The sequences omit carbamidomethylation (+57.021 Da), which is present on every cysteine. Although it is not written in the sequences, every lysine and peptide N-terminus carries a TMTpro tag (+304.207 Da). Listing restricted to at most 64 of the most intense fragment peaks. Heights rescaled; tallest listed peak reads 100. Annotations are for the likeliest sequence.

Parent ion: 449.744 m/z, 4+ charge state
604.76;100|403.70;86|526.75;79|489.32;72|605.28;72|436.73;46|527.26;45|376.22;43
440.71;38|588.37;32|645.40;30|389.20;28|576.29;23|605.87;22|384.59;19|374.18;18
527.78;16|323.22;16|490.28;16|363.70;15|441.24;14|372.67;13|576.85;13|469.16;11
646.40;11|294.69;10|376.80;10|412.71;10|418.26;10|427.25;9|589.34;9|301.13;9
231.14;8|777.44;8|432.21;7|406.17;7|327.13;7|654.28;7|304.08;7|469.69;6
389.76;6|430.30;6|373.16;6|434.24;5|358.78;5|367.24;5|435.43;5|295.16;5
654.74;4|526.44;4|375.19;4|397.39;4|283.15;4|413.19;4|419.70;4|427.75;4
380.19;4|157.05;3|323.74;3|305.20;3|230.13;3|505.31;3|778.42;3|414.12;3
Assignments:
412.71	y6++
469.16	y7++
526.75	y8++
576.29	y9++
384.59	y9+++
604.76	y10++
654.28	y11++
436.73	y11+++
418.26	b1
489.32	b2
588.37	b3
645.40	b4
430.30	b6++
432.21	y3-NH3
403.70	y10+++ or y6-H2O++
490.28	b2 isotope
589.34	b3 isotope
646.40	b4 isotope
Plausible peptides: {"LAVGVDLNCTHHR": "strong, 90%", "IAVGVDLNCTHHR": "very weak, 10%"}
Theoretical neutral mass: 1794.9484 Da; Cleavages seen: 7 of 12; Observed mass: 1794.947 Da; Stretches of unproven order: N8-R13

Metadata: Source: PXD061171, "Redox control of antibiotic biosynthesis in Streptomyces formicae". Sample organism: Streptomyces formicae. Sample details: material: whole-cell biomass; medium: SFM agar; time: 5 days growth. Protein digestion was performed with trypsin. Precursors were fragmented using CID; instrument: Orbitrap Eclipse. Low-resolution MS/MS; allow 0.5 m/z on fragment masses.